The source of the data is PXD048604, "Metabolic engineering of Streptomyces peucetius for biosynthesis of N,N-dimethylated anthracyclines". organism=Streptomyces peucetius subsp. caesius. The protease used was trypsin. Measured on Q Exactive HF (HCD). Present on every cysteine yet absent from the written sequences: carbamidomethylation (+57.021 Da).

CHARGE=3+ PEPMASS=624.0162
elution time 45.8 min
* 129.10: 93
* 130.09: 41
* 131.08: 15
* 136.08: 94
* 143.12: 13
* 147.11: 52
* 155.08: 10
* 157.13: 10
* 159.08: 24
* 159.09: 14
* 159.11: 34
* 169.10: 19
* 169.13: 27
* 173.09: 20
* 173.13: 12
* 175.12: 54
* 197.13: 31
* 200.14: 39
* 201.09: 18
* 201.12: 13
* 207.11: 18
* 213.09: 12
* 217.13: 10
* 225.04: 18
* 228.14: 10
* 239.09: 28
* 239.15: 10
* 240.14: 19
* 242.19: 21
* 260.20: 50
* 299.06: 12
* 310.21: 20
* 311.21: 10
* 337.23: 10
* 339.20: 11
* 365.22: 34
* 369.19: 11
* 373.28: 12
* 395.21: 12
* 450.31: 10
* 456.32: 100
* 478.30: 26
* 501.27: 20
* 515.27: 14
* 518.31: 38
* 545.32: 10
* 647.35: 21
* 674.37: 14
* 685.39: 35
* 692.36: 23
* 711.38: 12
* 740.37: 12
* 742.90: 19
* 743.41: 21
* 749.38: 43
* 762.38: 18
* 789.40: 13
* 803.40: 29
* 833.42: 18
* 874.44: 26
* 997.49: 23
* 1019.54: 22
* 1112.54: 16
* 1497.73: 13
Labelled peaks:
147.11,y_1 +K
260.20,y_2 +I
373.28,y_3 +I
685.39,y_12²⁺
742.90,y_13²⁺ +D
501.27,b_5
749.38,b_14²⁺
129.10,y_1-H2O
130.09,y_1-NH3
242.19,y_2-H2O
240.14,b_3-H2O
740.37,b_14-H2O²⁺
369.19,internal-RPD
Candidate sequences:
* GSLKDVRPDDLTAEIIK - 0.90
Theoretical neutral mass: 1869.0207 Da
Precursor error: +3.2 ppm
Intensity explained: 27%
Bonds covered: 5 of 16
Residues whose order the peaks leave open: G1-K4, V6-E14